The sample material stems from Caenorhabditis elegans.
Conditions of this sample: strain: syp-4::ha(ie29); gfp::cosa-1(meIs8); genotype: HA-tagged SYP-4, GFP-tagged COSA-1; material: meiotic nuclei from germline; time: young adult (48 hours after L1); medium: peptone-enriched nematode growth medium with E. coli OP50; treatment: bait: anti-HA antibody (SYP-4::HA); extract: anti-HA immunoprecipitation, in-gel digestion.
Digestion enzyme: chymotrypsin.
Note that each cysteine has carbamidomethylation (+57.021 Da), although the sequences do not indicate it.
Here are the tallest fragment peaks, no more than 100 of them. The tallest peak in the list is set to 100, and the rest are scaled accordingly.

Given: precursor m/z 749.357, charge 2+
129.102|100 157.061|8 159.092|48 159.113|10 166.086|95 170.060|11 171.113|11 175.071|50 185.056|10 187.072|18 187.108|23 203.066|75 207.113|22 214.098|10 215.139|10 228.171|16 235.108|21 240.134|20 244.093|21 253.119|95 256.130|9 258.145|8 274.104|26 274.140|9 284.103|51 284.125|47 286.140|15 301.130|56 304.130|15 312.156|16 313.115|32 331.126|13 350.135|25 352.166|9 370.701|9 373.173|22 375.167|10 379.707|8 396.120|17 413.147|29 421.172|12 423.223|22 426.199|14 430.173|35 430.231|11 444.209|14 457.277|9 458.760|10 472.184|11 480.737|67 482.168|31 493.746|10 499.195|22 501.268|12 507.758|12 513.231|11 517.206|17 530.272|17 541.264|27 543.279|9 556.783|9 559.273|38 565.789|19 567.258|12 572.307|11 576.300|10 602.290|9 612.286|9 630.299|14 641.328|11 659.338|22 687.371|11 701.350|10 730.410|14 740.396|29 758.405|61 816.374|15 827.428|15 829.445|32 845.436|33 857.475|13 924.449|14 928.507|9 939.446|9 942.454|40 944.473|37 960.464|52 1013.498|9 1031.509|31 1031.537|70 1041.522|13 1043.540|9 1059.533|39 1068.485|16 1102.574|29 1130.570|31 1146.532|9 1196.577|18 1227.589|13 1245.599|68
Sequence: DSVKEKASDVADSF
Estimated confidence: almost certain
Formula: C63H100N16O26; Matched intensity: 59%; Bonds covered: 12 of 13; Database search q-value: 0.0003; From protein: Plant Late Embryo Abundant (LEA) related (lea-1, H2FLL1); Protein's organism: Caenorhabditis elegans; Precursor neutral mass: 1496.699 Da
Matched peaks:
internal SV-CO 159.113
y1+ 166.086
internal VA 171.113
a2+ 175.071
b2-H2O+ 185.056
internal AD 187.072
internal SV 187.108
b2+ 203.066
internal VK 228.171
y2-H2O+ 235.108
internal KE-H2O 240.134
y2+ 253.119
internal KE 258.145
internal ASD 274.104
a3+ 274.140
b3-H2O+ 284.125
internal DVA 286.140
y3-H2O+ 350.135
b7-H2O++ 370.701
internal ASDV 373.173
b7++ 379.707
y4-H2O+ 421.172
b8++ 423.223
b4+ 430.231
internal KEKA 457.277
b9++ 480.737
b10++ 530.272
b5-H2O+ 541.264
b11-H2O++ 556.783
b5+ 559.273
b11++ 565.789
b6+ 687.371
a7+ 730.410
b7-H2O+ 740.396
b7+ 758.405
b8-H2O+ 827.428
b8+ 845.436
y9+ 939.446
b9-H2O+ 942.454
b9+ 960.464
a10+ 1031.537
b10-H2O+ 1041.522
b10+ 1059.533
y10+ 1068.485
a11+ 1102.574
b11+ 1130.570
y11+ 1196.577
b12-H2O+ 1227.589
b12+ 1245.599